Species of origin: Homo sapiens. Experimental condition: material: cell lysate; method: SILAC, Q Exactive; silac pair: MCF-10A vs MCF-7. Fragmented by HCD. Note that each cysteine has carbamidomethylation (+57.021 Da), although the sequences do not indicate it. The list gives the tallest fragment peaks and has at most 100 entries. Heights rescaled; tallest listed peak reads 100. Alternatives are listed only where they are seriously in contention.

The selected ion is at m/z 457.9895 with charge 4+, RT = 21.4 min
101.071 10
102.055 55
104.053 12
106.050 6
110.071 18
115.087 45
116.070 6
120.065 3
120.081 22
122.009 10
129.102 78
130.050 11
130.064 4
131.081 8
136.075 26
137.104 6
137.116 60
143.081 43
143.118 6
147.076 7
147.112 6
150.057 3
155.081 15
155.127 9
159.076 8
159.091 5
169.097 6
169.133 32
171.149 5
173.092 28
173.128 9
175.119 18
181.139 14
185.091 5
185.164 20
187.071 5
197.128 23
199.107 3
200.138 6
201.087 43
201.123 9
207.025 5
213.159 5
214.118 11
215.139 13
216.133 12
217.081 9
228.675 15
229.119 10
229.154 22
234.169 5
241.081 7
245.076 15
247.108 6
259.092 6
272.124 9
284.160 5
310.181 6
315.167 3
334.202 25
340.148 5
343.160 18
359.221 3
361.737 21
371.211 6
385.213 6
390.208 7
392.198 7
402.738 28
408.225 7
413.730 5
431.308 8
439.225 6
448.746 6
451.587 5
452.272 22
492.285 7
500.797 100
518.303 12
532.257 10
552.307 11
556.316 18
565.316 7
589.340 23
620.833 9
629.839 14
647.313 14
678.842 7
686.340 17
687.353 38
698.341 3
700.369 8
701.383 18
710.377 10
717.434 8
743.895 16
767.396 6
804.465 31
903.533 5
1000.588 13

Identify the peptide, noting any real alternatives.
AAAEIDEEPVSKAKQSR (99%)

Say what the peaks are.
ion	m/z
y1+	175.119
y3+	390.208
y4+	518.303
y5+	589.340
y6+	717.434
y6++	359.221
y7+	804.465
y7++	402.738
y8+	903.533
y8++	452.272
y9+	1000.588
y9++	500.797
y9+++	334.202
y10++	565.316
y11++	629.839
y12++	687.353
y13++	743.895
b2+	143.081
b3+	214.118
b4+	343.160
y9-NH3++	492.285
y10-H2O++	556.316
y11-H2O++	620.833
y12-NH3++	678.842
b13-H2O++	647.313
a2+	115.087
a4+	315.167
int(AAE)	272.124
int(PVS)	284.160
imm(Q)	101.071
imm(E)	102.055

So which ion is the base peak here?
The ion at m/z 500.797 is y9++, corresponding to the last 9 residues (PVSKAKQSR), charge 2+.